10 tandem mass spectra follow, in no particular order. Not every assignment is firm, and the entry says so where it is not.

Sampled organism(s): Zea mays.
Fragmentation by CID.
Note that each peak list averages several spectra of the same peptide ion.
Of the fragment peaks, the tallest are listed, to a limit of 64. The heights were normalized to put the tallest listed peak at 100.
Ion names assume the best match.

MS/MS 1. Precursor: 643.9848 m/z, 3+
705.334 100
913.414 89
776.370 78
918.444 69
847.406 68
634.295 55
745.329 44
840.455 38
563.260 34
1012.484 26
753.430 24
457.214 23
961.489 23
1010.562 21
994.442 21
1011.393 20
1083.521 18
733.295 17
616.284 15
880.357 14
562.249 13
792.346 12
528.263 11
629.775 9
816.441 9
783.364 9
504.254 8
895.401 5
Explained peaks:
* 457.21 = b9^2
* 563.26 = y5
* 616.28 = b6
* 634.30 = y6
* 705.33 = y7
* 745.33 = b7
* 776.37 = y8
* 847.41 = y9
* 895.40 = b9-H2O
* 913.41 = b9
* 918.44 = y10
* 1012.48 = b10
* 1083.52 = b11
Proposed sequence: SKDVGEEPAVAAAAATEGEK
Probability: 90%

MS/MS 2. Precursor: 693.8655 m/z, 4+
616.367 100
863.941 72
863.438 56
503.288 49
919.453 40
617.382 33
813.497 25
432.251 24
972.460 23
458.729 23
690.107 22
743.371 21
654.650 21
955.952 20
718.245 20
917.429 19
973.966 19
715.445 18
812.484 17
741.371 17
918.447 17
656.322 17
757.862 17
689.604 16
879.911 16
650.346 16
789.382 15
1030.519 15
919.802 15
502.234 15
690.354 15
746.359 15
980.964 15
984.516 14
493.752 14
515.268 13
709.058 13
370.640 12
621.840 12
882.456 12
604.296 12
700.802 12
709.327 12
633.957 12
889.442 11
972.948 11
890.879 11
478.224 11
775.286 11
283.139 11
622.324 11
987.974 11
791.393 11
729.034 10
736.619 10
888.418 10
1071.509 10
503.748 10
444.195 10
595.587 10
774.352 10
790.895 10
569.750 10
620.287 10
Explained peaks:
* 432.25 = y4
* 458.73 = b8-H2O^2
* 503.29 = y5
* 515.27 = b9-H2O^2
* 604.30 = b5-NH3
* 616.37 = y6
* 621.84 = y11^2
* 656.32 = y17^3
* 689.60 = precursor-NH3^4
* 690.35 = y12^2
* 715.45 = y7
* 789.38 = b7-NH3
* 812.48 = y8
* 863.44 = y15^2
* 863.94 = y15^2 iso1
* 917.43 = b8-NH3
* 918.45 = b8-NH3 iso1
* 972.46 = b16-NH3^2
* 972.95 = b16-NH3^2 iso1
* 980.96 = b16^2
* 1030.52 = b9-NH3
Proposed sequence: QELLHANQIFAQHPM(ox)WPVIAVTGR
Probability: 65%
Could also be: QELLHANQIFAQHPMW(ox)PVIAVTGR (prob. 25%)
Positional isomers that this scan does not fully resolve.

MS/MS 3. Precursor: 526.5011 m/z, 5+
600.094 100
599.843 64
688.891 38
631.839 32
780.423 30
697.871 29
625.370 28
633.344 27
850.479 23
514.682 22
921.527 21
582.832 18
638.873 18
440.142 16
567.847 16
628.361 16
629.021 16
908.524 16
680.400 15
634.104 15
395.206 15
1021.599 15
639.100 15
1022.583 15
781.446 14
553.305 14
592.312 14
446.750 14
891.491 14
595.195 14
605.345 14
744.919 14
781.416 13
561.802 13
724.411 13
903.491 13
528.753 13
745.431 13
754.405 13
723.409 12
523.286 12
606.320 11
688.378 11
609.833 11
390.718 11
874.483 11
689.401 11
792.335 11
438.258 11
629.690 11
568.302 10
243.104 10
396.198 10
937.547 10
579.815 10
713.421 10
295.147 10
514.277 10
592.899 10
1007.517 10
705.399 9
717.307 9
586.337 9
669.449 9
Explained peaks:
* 390.72 = y7^2
* 395.21 = y3
* 523.29 = y4
* 567.85 = y10^2
* 568.30 = b11-H2O^2
* 606.32 = y5-H2O
* 680.40 = y12-NH3^2
* 688.89 = y12^2
* 689.40 = y12^2 iso1
* 705.40 = y6-H2O
* 723.41 = y6
* 745.43 = b21^3
* 780.42 = y7
* 781.42 = y7 iso1
* 850.48 = y15^2
* 891.49 = y8-NH3
* 908.52 = y8
* 1021.60 = y9
Proposed sequence: TMAAIRTAISHVQNLIKGVTKGYR
Probability: 90%

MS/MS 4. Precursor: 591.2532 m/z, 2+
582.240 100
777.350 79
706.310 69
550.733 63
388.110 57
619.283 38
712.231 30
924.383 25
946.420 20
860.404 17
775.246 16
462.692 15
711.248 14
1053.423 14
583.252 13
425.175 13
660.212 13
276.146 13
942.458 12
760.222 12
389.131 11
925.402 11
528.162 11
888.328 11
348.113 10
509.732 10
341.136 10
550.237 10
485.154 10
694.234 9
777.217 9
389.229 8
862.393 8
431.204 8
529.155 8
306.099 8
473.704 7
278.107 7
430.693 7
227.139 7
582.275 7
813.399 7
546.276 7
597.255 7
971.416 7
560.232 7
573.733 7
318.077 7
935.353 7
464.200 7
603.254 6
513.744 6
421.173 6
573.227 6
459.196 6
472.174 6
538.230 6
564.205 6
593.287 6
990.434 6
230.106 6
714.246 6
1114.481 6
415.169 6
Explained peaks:
* 230.11 = a2
* 276.15 = y2
* 341.14 = b3-CH4SO
* 348.11 = int EM(ox)A
* 388.11 = b3-NH3
* 389.23 = y3
* 430.69 = y8-CH4SO^2
* 462.69 = y8^2
* 582.24 = precursor-H2O^2
* 619.28 = y5
* 660.21 = b6-H2O
* 706.31 = y6
* 775.25 = b7-H2O
* 777.35 = y7
* 888.33 = b8-H2O
* 924.38 = y8
* 1053.42 = y9
Proposed sequence: QEM(ox)ASDDIEK
Probability: 99%

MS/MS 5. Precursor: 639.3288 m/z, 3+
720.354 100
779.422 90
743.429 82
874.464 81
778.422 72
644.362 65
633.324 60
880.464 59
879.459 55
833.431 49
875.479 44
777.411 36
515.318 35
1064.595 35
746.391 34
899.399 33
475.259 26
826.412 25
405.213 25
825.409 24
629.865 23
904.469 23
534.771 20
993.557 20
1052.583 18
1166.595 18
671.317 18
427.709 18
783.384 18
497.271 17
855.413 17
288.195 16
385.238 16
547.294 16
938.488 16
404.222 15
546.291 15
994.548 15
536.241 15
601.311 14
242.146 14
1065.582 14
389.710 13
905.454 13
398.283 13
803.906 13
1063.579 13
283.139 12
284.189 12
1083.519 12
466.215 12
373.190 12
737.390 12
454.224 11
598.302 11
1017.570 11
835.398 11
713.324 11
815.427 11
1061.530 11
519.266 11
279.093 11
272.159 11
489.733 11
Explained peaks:
* 272.16 = int ALS
* 385.24 = int LALS
* 404.22 = y4
* 475.26 = y5
* 497.27 = b6
* 546.29 = y6
* 633.32 = y7
* 720.35 = y8
* 815.43 = y9-H2O
* 833.43 = y9
* 835.40 = y18-NH3^2
* 879.46 = y19^2
* 899.40 = b10
* 904.47 = y10
* 1017.57 = y11
* 1083.52 = b12
Proposed sequence: SAAPAVDDTALALSSAASAAR
Probability: 99%

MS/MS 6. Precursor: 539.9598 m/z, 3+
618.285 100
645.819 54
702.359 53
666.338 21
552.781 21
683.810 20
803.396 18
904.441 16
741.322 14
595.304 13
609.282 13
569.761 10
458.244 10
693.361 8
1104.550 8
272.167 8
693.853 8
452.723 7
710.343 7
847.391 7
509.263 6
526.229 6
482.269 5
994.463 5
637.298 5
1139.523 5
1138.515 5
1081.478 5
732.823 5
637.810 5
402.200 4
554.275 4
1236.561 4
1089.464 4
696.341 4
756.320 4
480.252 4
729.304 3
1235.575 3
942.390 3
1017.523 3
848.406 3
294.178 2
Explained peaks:
* 272.17 = y2
* 402.20 = y6^2
* 452.72 = y7^2
* 458.24 = y3
* 509.26 = y8^2
* 552.78 = y9^2
* 595.30 = y4
* 645.82 = y10^2
* 666.34 = y5
* 693.36 = y11-H2O^2
* 693.85 = y11-NH3^2
* 702.36 = y11^2
* 803.40 = y6
* 904.44 = y7
* 1017.52 = y8
* 1104.55 = y9
Proposed sequence: TIIWSITHAHWPR
Probability: 99%

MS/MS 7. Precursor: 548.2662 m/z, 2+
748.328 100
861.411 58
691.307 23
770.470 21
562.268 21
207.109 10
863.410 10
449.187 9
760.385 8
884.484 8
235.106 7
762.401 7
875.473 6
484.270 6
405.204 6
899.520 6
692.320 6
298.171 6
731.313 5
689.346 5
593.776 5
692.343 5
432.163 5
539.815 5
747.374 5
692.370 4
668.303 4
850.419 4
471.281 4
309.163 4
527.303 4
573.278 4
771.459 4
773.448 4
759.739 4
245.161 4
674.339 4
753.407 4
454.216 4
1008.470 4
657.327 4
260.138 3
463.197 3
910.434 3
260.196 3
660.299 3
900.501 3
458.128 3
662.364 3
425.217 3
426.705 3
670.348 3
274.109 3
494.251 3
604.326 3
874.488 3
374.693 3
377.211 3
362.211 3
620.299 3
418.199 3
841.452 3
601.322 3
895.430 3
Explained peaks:
* 207.11 = a2
* 235.11 = b2
* 377.21 = a4
* 405.20 = b4
* 432.16 = y3-NH3
* 449.19 = y3
* 562.27 = y4
* 691.31 = y5
* 692.32 = y5 iso1
* 731.31 = y6-NH3
* 748.33 = y6
* 861.41 = y7
* 1008.47 = y8
Proposed sequence: SFLGEIC(cam)NR
Probability: 99%

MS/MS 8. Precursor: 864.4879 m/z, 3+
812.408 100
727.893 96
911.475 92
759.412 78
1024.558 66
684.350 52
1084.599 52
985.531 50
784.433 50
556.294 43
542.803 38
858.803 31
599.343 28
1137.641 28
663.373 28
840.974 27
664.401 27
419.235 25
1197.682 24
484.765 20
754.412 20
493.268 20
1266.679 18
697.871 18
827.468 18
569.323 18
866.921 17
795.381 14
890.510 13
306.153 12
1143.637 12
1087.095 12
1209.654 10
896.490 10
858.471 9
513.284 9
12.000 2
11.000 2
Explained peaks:
* 306.15 = y2
* 419.24 = y3
* 493.27 = b9^2
* 542.80 = b10^2
* 556.29 = y4
* 569.32 = y9^2
* 599.34 = b11^2
* 663.37 = b12^2
* 664.40 = b6
* 684.35 = y5
* 697.87 = y11^2
* 727.89 = b13^2
* 754.41 = y12^2
* 784.43 = b14^2
* 795.38 = y6-NH3
* 812.41 = y6
* 827.47 = b7
* 840.97 = b15^2
* 858.47 = precursor-H2O^3
* 858.80 = precursor-NH3^3
* 890.51 = b16^2
* 896.49 = b8-H2O
* 911.48 = y7
* 985.53 = b9
* 1024.56 = y8
* 1084.60 = b10
* 1087.10 = b19^2
* 1137.64 = y9
* 1143.64 = b20^2
* 1197.68 = b11
* 1209.65 = y21-NH3^2
* 1266.68 = y10
Proposed sequence: RPIPSIYSAVLQELLVQQHLMR
Probability: 99%

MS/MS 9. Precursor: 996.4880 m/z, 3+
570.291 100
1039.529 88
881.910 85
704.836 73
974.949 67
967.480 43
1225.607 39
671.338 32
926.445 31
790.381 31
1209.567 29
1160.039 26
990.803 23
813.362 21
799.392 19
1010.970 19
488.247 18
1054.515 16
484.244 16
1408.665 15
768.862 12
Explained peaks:
* 484.24 = y10^2
* 570.29 = y5
* 671.34 = y6
* 704.84 = y14^2
* 768.86 = y16^2
* 790.38 = b15^2
* 799.39 = y8
* 813.36 = b8
* 881.91 = y18^2
* 926.45 = b9
* 967.48 = y10
* 974.95 = y19^2
* 990.80 = precursor-NH3^3
* 1010.97 = b19^2
* 1039.53 = b10
* 1054.52 = y11
* 1209.57 = b24^2
* 1225.61 = b11
* 1408.67 = y14
Proposed sequence: SHTSTADLLIWPEGAPQESPAGATPPSNR
Probability: 90%

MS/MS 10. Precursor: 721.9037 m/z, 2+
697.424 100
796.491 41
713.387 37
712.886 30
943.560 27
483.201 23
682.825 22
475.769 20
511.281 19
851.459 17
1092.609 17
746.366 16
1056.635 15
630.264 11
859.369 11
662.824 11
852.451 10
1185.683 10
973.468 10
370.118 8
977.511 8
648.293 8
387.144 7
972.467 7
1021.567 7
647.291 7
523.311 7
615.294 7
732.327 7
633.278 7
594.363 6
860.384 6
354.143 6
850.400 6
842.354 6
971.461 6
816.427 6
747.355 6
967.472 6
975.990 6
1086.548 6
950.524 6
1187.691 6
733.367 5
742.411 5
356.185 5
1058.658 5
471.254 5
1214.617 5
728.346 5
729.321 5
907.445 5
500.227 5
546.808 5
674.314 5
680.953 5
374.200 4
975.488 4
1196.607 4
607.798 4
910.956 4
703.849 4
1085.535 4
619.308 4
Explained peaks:
* 370.12 = b3-NH3
* 387.14 = b3
* 483.20 = b4-NH3
* 500.23 = b4
* 523.31 = int PLIQA
* 619.31 = a5
* 630.26 = b5-NH3
* 647.29 = b5
* 697.42 = y6
* 712.89 = precursor-H2O^2
* 713.39 = precursor-NH3^2
* 728.35 = b6-H2O
* 729.32 = b6-NH3
* 746.37 = b6
* 796.49 = y7
* 943.56 = y8
* 1056.64 = y9
* 1185.68 = y10
Proposed sequence: QEELFVPLIQAR
Probability: 99%